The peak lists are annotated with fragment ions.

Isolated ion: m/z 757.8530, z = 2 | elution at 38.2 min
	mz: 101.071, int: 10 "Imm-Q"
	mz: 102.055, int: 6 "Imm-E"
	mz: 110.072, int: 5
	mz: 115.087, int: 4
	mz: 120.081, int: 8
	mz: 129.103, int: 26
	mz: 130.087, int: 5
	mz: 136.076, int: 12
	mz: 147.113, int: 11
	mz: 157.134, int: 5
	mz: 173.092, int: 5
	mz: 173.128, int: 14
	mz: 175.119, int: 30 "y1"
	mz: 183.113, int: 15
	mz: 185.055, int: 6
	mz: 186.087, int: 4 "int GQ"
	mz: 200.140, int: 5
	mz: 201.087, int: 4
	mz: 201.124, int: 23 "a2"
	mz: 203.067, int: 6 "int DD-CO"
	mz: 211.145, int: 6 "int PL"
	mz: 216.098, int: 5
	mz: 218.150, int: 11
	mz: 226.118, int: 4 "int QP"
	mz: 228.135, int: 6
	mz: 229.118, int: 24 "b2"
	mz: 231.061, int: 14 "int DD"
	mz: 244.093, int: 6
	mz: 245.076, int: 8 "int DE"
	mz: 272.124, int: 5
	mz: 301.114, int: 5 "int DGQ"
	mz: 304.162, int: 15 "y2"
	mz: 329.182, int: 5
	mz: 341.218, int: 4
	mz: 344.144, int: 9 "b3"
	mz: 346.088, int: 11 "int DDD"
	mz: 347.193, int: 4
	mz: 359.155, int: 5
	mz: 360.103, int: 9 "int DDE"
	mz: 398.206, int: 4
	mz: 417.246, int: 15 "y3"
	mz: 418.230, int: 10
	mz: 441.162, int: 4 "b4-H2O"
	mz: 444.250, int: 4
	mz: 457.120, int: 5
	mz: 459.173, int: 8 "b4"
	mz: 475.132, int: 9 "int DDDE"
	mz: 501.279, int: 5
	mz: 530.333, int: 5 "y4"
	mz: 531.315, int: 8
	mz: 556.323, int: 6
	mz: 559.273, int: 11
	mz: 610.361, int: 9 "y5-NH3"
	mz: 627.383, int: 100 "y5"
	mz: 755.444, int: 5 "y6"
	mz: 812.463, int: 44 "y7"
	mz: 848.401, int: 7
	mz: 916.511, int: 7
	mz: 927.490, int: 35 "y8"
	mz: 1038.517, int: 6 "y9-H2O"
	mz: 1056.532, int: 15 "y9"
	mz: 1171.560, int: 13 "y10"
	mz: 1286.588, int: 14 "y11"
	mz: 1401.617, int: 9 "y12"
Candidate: LDDDEDGQPLLER
Posterior probability: 0.99
Formula: C62H99N17O27
Monoisotopic mass: 1513.6896 Da
Precursor mass error: +1.2 ppm
Bond coverage: 12 of 12
Precursor neutral mass: 1513.691 Da

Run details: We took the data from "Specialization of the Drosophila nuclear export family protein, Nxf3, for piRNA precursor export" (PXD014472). The sample was sourced from Drosophila melanogaster. Sample details: strain: w1118; material: ovary; genotype: wild type (control); time: 3-5 days old; treatment: Nxf3 immunoprecipitation; extract: anti-Nxf3 immunoprecipitate, on-bead trypsin digest. Enzyme: trypsin. MS/MS on Q Exactive HF, fragmentation by HCD.